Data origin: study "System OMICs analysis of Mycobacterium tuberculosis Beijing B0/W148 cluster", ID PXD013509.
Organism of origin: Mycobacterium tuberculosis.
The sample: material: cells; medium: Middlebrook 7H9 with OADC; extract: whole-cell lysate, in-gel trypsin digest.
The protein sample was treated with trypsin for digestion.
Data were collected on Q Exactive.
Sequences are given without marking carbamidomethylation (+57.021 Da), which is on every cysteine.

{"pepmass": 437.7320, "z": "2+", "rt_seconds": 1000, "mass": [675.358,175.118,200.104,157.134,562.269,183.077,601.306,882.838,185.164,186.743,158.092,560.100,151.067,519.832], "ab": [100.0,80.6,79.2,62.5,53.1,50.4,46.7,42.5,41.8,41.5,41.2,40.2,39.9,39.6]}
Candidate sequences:
* AQLQQMR [99%]
Calculated mass: 873.4491 Da; Matched intensity: 53%; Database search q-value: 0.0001; From protein: Bacterial proteasome activator (bpa, P9WKX3); Organism: Mycobacterium tuberculosis; Observed mass: 873.449 Da
Marked peaks:
mz,ion
158.092,y1-17
175.118,y1
183.077,b2-17
200.104,b2
562.269,y4
675.358,y5